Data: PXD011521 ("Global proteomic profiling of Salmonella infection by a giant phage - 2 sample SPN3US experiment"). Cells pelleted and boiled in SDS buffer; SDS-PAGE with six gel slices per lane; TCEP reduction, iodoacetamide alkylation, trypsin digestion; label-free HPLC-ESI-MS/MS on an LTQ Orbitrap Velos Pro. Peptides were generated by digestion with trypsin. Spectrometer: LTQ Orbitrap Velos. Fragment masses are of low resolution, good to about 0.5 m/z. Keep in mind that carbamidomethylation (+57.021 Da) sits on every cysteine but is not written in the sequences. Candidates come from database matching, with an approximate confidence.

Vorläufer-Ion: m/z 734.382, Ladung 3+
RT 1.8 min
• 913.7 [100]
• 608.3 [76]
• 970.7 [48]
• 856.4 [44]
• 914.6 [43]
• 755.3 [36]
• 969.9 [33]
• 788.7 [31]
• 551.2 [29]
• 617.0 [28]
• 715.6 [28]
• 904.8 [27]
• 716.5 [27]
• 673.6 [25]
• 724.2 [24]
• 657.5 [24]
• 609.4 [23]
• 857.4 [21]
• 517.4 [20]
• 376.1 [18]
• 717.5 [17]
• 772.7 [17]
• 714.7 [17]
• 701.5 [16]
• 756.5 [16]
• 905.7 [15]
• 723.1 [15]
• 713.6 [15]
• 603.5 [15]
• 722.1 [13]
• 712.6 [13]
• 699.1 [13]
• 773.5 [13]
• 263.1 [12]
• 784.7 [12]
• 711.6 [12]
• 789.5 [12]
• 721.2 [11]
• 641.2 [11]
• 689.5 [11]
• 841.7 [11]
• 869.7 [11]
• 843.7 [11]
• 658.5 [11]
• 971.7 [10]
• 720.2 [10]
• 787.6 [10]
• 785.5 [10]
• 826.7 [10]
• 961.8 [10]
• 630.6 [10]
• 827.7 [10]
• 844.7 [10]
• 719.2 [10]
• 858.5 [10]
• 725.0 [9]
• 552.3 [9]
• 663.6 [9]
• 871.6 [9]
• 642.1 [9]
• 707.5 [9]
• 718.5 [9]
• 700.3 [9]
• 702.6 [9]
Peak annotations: y4 = 551.2 | y5 = 608.3 | y6 = 755.3 | y7 = 856.4 | y16++ = 913.7 | y17++ = 969.9 | b2 = 263.1 | b6 = 657.5 | b11++ = 617.0 | b12++ = 673.6 | b13++ = 724.2 | b14-H2O++ = 788.7 | y4 isotope = 552.3 | y5 isotope = 609.4 | b6 isotope = 658.5 | y6 isotope = 756.5 | y7 isotope = 857.4
Putative IDs:
- YVLPLASVNQFLTFGGEW[Trp->Kynurenin]R [very likely, 85%]
Elemental formula: C104H153N25O28
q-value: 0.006